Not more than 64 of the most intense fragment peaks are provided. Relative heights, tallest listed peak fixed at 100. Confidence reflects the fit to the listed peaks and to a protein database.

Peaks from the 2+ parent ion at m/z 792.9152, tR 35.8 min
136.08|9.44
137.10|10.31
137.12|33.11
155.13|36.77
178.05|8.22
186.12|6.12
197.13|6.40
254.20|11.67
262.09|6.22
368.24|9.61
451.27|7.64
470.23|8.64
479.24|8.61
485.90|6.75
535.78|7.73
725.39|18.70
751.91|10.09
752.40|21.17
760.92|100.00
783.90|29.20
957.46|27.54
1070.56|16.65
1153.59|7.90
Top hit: QLR(+10)EYQELM(ox)NVK(+8) (probable, 85%)
Chemical formula: C55[13C]12H111N13[15N]6O22S; Theoretical neutral mass: 1583.8096 Da; Intensity explained: 79%; Bonds covered: 5 of 11; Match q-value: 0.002; Precursor neutral mass: 1583.816 Da; Residues whose order the peaks leave open: Q1-E7
Annotated peaks:
m/z 136.08: imm(Y)
m/z 137.12: y1-18
m/z 155.13: y1
m/z 254.20: y2
m/z 262.09: internal-M(ox)N
m/z 368.24: y3
m/z 451.27: y4-64
m/z 470.23: b7-18^2+
m/z 479.24: b7^2+
m/z 535.78: b8^2+
m/z 760.92: parent-64^2+
m/z 783.90: parent-18^2+
m/z 957.46: b7
m/z 1070.56: b8
m/z 1153.59: b9-64

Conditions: The sample: organism: Homo sapiens; hepatitis C virus; strain: Huh7.5; material: cell lysate streptavidin pull-down; extract: biotinylated proteins, streptavidin enrichment, in-gel trypsin digest. The enzyme used for digestion was trypsin. Tandem mass spectra were obtained on Q Exactive by means of HCD fragmentation.